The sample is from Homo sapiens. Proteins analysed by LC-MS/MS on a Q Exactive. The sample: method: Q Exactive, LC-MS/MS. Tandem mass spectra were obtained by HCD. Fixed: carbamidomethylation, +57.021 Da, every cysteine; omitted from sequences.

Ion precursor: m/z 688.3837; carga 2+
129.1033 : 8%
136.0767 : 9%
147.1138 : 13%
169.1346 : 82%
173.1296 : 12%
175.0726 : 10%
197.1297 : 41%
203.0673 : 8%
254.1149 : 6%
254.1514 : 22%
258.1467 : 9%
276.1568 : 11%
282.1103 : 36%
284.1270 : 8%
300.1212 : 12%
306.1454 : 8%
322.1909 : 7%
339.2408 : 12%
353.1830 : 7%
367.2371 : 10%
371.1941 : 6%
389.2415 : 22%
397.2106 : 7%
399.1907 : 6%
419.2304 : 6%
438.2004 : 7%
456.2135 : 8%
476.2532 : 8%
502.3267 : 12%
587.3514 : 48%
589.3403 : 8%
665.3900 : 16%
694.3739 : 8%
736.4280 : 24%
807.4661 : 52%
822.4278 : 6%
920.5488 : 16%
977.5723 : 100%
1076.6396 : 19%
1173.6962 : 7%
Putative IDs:
* DSPVGLAAYILEK [confident]
Mods: none
Formula: C63H102N14O20
Theoretical neutral mass: 1374.7395 Da
Precursor mass error: +9.7 ppm
Explained intensity: 88%
Cleavages seen: 11 of 12
Protein: Epoxide hydrolase 1 (EPHX1, P07099)
Residues: 316-328
Order not shown by the fragments: D1-S2
Peak identities:
129.1033 : 8% y1-18
136.0767 : 9% immonium Y
147.1138 : 13% y1
169.1346 : 82% int(PV-28)
173.1296 : 12% none
175.0726 : 10% a2
197.1297 : 41% int(PV)
203.0673 : 8% b2
254.1149 : 6% none
254.1514 : 22% int(PVG)
258.1467 : 9% y2-18
276.1568 : 11% y2
282.1103 : 36% b3-18
284.1270 : 8% none
300.1212 : 12% b3
306.1454 : 8% int(AAY)
322.1909 : 7% none
339.2408 : 12% none
353.1830 : 7% none
367.2371 : 10% int(PVGL)
371.1941 : 6% a4
389.2415 : 22% y3
397.2106 : 7% none
399.1907 : 6% b4
419.2304 : 6% int(LAAY)
438.2004 : 7% b5-18
456.2135 : 8% b5
476.2532 : 8% none
502.3267 : 12% y4
587.3514 : 48% y11^2+
589.3403 : 8% none
665.3900 : 16% y5
694.3739 : 8% none
736.4280 : 24% y6
807.4661 : 52% y7
822.4278 : 6% none
920.5488 : 16% y8
977.5723 : 100% y9
1076.6396 : 19% y10
1173.6962 : 7% y11